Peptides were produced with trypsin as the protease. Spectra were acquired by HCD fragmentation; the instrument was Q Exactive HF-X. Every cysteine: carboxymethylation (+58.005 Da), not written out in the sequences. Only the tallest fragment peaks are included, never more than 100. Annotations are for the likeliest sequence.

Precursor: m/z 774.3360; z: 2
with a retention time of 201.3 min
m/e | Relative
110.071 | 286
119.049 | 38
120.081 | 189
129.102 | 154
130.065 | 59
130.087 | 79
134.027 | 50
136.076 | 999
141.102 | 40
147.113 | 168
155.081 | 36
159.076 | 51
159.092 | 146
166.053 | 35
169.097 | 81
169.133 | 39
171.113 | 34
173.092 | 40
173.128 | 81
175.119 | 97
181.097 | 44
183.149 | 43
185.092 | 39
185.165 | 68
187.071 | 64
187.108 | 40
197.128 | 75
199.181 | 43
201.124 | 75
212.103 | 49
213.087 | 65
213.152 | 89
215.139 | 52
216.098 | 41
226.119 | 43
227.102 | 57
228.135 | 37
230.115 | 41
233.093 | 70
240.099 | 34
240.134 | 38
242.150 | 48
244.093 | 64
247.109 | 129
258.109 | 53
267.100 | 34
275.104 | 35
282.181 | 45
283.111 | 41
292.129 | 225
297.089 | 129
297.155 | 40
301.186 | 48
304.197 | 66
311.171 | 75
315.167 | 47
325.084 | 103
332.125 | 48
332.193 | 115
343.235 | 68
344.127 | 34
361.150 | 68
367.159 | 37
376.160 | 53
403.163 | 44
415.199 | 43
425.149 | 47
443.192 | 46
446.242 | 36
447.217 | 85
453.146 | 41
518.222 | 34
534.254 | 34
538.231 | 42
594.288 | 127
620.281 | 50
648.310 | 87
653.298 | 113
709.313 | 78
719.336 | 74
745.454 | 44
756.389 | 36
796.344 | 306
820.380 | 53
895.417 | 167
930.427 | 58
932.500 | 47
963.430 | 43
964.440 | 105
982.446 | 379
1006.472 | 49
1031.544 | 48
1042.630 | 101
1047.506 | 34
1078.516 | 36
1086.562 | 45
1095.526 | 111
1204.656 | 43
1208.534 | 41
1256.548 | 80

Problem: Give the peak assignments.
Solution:
120.081  Imm-F
129.102  y1-H2O
130.087  y1-NH3
136.076  Imm-Y
147.113  y1
169.097  int SV-H2O
187.108  int SV
201.124  y2-NH3
247.109  int CL-CO
275.104  int CL
292.129  b3
297.089  int YC-CO
315.167  y3-NH3
325.084  int YC
332.193  y3
425.149  a4
447.217  y4
453.146  b4
594.288  y5
709.313  y6
796.344  y7
895.417  y8
964.440  y9-H2O
982.446  y9
1078.516  y10-NH3
1095.526  y10
1256.548  y11

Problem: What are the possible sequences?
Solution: GAYCLSVSDFDNAK, high, 99%

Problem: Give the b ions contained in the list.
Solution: b3 and b4.